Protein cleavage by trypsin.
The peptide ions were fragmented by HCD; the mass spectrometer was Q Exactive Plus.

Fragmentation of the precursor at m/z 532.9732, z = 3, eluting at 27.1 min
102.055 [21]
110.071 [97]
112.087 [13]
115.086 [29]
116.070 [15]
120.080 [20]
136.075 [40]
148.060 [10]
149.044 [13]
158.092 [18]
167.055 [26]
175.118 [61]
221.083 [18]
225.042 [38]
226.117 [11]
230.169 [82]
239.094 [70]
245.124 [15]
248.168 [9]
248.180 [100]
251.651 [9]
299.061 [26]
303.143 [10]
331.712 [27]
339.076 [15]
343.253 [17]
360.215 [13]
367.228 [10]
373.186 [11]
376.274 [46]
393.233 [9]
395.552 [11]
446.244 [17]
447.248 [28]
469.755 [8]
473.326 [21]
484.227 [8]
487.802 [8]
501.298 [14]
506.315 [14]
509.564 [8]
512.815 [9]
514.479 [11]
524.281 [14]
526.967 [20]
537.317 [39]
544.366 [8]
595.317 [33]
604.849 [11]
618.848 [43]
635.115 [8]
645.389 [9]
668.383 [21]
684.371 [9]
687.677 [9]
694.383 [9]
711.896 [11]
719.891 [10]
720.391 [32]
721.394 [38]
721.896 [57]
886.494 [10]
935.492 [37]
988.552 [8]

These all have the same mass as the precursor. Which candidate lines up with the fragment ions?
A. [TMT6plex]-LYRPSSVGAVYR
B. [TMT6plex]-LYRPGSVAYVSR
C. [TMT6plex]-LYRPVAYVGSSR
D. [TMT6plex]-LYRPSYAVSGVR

B. How many b and y ions match? 6 for A, 12 for B, 7 for C and 6 for D.

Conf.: near certain, 99%
Ions assigned:
  112.087 Imm-R-NH3
  136.075 Imm-Y
  158.092 y1-NH3
  175.118 y1
  230.169 cleaved tag
  245.124 y2-NH3
  331.712 b3^2+
  343.253 b1
  506.315 b2
  524.281 y4
  526.967 precursor-H2O^3+
  537.317 b8^2+
  595.317 y5
  618.848 b9^2+
  645.389 b3-NH3
  668.383 b10^2+
  694.383 y6
  711.896 b11^2+
  886.494 b6-NH3
  935.492 y9